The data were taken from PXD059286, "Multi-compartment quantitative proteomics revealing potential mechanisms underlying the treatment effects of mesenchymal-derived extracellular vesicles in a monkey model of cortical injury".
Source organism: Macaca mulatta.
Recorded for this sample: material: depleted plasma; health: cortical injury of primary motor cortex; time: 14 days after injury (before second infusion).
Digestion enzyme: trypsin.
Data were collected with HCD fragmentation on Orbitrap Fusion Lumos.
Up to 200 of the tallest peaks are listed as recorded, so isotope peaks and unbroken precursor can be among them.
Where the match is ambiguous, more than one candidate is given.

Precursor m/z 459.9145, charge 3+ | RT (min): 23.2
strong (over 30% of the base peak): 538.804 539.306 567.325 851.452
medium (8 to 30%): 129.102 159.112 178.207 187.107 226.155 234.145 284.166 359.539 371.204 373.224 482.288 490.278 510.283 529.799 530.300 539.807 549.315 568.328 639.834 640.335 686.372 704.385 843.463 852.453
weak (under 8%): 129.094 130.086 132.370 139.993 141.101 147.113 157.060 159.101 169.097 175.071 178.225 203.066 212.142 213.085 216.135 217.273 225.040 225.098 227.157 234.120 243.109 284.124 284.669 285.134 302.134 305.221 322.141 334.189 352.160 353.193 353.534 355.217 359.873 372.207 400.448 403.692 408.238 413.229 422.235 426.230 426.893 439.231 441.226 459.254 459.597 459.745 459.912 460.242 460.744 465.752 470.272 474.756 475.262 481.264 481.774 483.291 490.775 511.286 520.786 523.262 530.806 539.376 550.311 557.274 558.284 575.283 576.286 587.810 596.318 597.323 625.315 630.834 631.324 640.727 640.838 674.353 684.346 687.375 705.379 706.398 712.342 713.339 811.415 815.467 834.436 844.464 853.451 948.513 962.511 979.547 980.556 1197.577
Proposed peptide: VSDPKFHPVHSK
Match probability: 0.99
Runners-up: none found
Modified residues: none
Molecular formula: C63H96N18O17
Error: +1.2 ppm
Share of listed intensity explained: 76%
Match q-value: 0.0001
Residues whose order the peaks leave open: none
Labelled peaks:
129.10: y1-H2O
130.09: y1-NH3
147.11: y1
159.11: a2
169.10: b2-H2O
175.07: internal SD-CO
187.11: b2
203.07: internal SD
216.14: y2-H2O
225.10: internal HS
226.16: internal PK
227.16: internal PK iso1
234.15: y2
284.12: b3-H2O
284.17: y5(2+)
284.67: y5(2+) iso1
285.13: internal FH
302.13: b3
334.19: internal HPV
353.19: y3-H2O
359.54: y9(3+)
359.87: y9(3+) iso1
371.20: y3
372.21: y3 iso1
373.22: internal PKF
413.23: internal KFH
426.23: y7(2+)
426.89: y11(3+)
459.91: p(3+)
470.27: y4
490.28: y8(2+)
490.78: y8(2+) iso1
510.28: internal PKFH
511.29: internal PKFH iso1
529.80: y9-H2O(2+)
530.30: y9-H2O(2+) iso1
530.81: y9-H2O(2+) iso2
538.80: y9(2+)
539.31: y9(2+) iso1
539.81: y9(2+) iso2
549.32: y5-H2O
567.33: y5
568.33: y5 iso1
596.32: y10(2+)
630.83: y11-H2O(2+)
631.32: y11-NH3(2+)
639.83: y11(2+)
640.34: y11(2+) iso1
640.84: y11(2+) iso2
674.35: b6
686.37: y6-H2O
687.38: y6-H2O iso1
704.39: y6
811.42: b7
851.45: y7
852.45: y7 iso1
853.45: y7 iso2
979.55: y8
980.56: y8 iso1